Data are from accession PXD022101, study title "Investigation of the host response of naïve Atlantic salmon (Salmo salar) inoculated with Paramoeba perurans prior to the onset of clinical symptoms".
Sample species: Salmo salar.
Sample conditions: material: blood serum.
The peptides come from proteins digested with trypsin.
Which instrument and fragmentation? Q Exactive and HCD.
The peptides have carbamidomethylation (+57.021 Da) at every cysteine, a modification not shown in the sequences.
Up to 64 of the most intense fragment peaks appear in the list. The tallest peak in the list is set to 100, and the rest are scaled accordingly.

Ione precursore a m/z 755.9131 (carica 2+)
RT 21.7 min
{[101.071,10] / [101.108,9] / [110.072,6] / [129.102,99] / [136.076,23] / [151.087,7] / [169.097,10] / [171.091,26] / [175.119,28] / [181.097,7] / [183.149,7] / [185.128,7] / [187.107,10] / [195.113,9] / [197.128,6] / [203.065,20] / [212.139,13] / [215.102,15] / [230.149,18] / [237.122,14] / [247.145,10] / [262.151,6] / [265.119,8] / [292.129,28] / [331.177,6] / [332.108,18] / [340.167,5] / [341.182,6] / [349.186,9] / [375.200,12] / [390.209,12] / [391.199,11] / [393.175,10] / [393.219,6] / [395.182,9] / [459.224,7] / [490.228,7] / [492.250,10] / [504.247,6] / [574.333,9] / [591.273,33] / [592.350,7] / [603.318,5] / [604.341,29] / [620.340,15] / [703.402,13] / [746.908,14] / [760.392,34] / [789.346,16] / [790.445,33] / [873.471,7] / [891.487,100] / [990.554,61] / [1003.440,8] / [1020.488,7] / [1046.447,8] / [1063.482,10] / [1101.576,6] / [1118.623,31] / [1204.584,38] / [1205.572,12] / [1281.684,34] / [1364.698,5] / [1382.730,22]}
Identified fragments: y1 at 175.119, y3 at 390.209, y5 at 604.341, y6 at 703.402, y7 at 790.445, y8 at 891.487, y9 at 990.554, y10 at 1118.623, y11 at 1281.684, y12 at 1382.730, b2 at 230.149, b3 at 393.219, b5 at 620.340, y8-H2O at 873.471, y10-NH3 at 1101.576, y12-H2O at 1364.698, b2-H2O at 212.139, b3-H2O at 375.200, b4-NH3 at 504.247, b5-NH3 at 603.318, a1 at 101.108, prec-H2O++ at 746.908, int(SV-H2O) at 169.097, int(SV) at 187.107, int(TY-CO) at 237.122, int(TY) at 265.119, int(YQ) at 292.129, int(YQV) at 391.199, int(TYQ) at 393.175, imm(Q) at 101.071, imm(Y) at 136.076
Sequence: KTYQVTSVTITNR
Assignment confidence: 99%
Mods: none
Molecular formula: C65H111N19O22
Theoretical neutral mass: 1509.8151 Da
Precursor mass error: -2.3 ppm
Intensity explained: 56%
Bond coverage: 10 of 12
Protein: Uncharacterized protein isoform X1 (LOC106605344, A0A1S3RWS0)
Protein positions: 77-89
Taxon: Salmo salar
Measured neutral mass: 1509.812 Da